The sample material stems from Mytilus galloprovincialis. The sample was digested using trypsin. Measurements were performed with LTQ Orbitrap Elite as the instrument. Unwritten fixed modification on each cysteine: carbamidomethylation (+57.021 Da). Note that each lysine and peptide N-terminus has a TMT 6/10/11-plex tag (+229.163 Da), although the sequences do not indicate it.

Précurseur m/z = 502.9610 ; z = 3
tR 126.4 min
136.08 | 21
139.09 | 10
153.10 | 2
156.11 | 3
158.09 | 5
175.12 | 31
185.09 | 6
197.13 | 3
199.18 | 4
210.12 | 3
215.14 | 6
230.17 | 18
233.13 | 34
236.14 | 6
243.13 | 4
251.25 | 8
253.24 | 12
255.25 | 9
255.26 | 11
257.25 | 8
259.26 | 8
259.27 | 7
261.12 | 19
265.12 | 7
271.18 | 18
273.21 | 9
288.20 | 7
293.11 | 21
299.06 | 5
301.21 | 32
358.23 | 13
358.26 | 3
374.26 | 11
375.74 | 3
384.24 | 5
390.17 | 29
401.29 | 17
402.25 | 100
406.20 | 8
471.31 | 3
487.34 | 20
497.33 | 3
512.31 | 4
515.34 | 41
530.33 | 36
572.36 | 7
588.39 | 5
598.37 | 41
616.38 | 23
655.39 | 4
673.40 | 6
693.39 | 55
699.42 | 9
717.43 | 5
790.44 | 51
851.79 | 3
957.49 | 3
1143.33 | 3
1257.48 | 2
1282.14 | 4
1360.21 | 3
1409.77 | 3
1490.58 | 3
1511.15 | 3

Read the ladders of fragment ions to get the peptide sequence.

The neutral mass is 1505.861 Da for the 3+ precursor at m/z 502.9610.

y ladder (C-terminus first), start = water + proton (19.018):
y1 175.12: +156.10 = R
y2 288.20: +113.08 = L/I
y3 401.29: +113.09 = L/I
y4 530.33: +129.04 = E
y5 693.39: +163.06 = Y
y6 790.44: +97.05 = P
Step from the last y ion to MH+: 716.43 = a stretch that the mass alone does not identify

b series, read from the N-terminus, starting from a proton (1.007):
b1 301.21: +300.20 = A with the terminal +229.16
b2 402.25: +101.04 = T
b3 515.34: +113.09 = L/I
b4 616.38: +101.04 = T
b5 717.43: +101.05 = T

The spectrum is assigned to ATLTTPYEIIR, calculated mass 1505.866 Da. Caveat: nothing in these steps tells L from I.

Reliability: high
Identified fragments:
175.12	y_1 +R
288.20	y_2 +I
401.29	y_3 +I
530.33	y_4 +E
693.39	y_5 +Y
790.44	y_6 +P
301.21	b_1 +A
402.25	b_2 +T
515.34	b_3 +L
616.38	b_4 +T
717.43	b_5 +T
158.09	y_1-NH3
271.18	y_2-NH3
512.31	y_4-H2O
384.24	b_2-H2O
497.33	b_3-H2O
598.37	b_4-H2O
699.42	b_5-H2O
273.21	a_1
374.26	a_2
487.34	a_3
588.39	a_4
197.13	TL-H2O internal
215.14	TL internal
233.13	PY-CO internal
243.13	EI internal
261.12	PY internal
265.12	YE-CO internal
293.11	YE internal
390.17	PYE internal
406.20	YEI internal
136.08	imm(Y)
230.17	cleaved tag